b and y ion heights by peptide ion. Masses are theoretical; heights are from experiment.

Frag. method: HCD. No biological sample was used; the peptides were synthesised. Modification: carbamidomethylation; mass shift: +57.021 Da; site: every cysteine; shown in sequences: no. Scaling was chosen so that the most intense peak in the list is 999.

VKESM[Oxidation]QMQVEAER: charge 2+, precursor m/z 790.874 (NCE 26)
```
1353.577 -> 999 y11;
741.340 -> 814 y12^2;
228.171 -> 792 b2;
1224.535 -> 732 y10;
357.213 -> 549 b3;
375.199 -> 542 y3;
504.241 -> 534 y4;
862.409 -> 479 y7;
731.368 -> 315 y6;
175.119 -> 236 y1;
990.467 -> 210 y8;
603.310 -> 181 y5
```

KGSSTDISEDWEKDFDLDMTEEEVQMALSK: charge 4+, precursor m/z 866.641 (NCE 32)
```
1034.953 -> 999 b18^2;
1035.458 -> 806 y26^3;
234.145 -> 542 y2;
920.897 -> 505 b16^2;
1034.519 -> 453 y9;
776.433 -> 436 y7;
677.365 -> 423 y6;
347.229 -> 409 y3;
549.307 -> 368 y5;
689.346 -> 344 b7;
905.476 -> 339 y8;
418.266 -> 306 y4;
147.113 -> 287 y1;
977.439 -> 250 b17^2;
1020.448 -> 231 b10;
863.384 -> 220 b15^2;
1335.570 -> 207 b12;
1163.561 -> 188 y10;
576.262 -> 167 b6;
1100.473 -> 167 b19^2;
1344.561 -> 164 b23^2;
1344.588 -> 164 y22^2;
1264.609 -> 140 y11;
1206.527 -> 125 b11;
767.667 -> 107 b20^3;
789.850 -> 98 b14^2;
1215.518 -> 83 b21^2;
186.124 -> 60 b2;
603.767 -> 58 b11^2
```

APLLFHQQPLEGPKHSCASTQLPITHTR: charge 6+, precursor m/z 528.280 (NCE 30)
```
724.410 -> 999 y6;
362.709 -> 519 y6^2;
514.273 -> 508 y4;
627.357 -> 175 y5;
413.226 -> 131 y3;
419.251 -> 111 y7^2;
169.097 -> 101 b2;
837.494 -> 84 y7;
468.259 -> 70 b8^2;
516.785 -> 66 b9^2;
175.119 -> 50 y1;
257.640 -> 49 y4^2;
276.167 -> 48 y2;
647.665 -> 47 b17^3;
671.344 -> 42 b18^3;
577.320 -> 40 y10^2;
533.804 -> 38 y9^2;
935.510 -> 37 b8;
282.181 -> 37 b3;
207.116 -> 27 y3^2;
612.838 -> 24 y11^2;
594.321 -> 23 b16^3;
395.265 -> 21 b4;
674.006 -> 19 y18^3;
965.553 -> 13 y8;
700.355 -> 13 b19^3;
744.051 -> 12 y20^3;
314.182 -> 11 y5^2;
1006.512 -> 11 b18^2;
483.280 -> 7 y8^2;
385.216 -> 6 y10^3
```